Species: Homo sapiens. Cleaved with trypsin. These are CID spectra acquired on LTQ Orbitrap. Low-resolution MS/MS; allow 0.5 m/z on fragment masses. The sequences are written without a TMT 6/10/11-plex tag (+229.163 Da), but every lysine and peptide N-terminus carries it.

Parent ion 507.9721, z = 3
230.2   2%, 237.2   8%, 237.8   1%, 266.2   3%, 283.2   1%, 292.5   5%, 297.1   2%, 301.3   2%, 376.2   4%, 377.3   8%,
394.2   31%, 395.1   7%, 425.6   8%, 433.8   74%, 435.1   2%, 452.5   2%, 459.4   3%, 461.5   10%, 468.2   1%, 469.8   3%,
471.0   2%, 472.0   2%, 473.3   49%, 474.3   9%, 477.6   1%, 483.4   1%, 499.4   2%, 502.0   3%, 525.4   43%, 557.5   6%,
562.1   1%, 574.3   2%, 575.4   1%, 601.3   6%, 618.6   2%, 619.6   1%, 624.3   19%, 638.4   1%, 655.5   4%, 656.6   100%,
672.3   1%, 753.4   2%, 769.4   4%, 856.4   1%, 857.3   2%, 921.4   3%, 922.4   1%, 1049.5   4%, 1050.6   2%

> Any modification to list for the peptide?
No modification to report.

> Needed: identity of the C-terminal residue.
K (lysine).

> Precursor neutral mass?
M = (m/z − 1.00728) × 3 = 1520.894 Da.

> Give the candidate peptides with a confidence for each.
TPEVPPAQPK (prob. 99%)

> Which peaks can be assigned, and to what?
mz,ion
376.2,y1
473.3,y2
237.2,y2++
601.3,y3
301.3,y3++
769.4,y5
433.8,y6++
753.4,b5
377.3,b5++
425.6,b6++
921.4,b7
461.5,b7++
1049.5,b8
525.4,b8++
502.0,prec-H2O+++
474.3,y2 iso1
922.4,b7 iso1
1050.6,b8 iso1

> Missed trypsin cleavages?
Missed cleavages: none.

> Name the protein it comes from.
Protein PRRC2C (PRRC2C, Q9Y520), residues 96 to 105.

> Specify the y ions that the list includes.
y1, y2, y3, y5 and y6.